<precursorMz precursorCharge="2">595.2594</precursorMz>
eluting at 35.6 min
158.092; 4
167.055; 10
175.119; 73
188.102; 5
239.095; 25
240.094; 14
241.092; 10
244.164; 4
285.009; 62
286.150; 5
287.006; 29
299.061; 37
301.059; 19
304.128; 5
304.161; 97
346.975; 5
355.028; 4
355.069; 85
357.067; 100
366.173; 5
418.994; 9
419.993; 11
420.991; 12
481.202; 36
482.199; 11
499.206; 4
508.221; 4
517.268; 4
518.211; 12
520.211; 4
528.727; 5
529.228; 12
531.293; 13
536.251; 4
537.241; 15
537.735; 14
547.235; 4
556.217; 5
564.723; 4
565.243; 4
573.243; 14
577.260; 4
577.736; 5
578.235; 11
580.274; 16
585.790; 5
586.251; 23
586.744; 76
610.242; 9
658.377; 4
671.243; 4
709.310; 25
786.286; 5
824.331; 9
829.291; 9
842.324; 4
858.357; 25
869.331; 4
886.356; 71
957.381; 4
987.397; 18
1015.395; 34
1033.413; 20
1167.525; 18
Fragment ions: -
First choice: unknown
Observed mass: 1188.504 Da

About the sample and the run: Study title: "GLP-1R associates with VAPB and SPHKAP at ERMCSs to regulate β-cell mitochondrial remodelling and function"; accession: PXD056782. Organism: Rattus norvegicus. Recorded for this sample: material: beta cell line (insulinoma cells); extract: anti-FLAG co-immunoprecipitate, on-bead tryptic digest. The digest was prepared with trypsin. MS instrument: Q Exactive | fragmentation: HCD.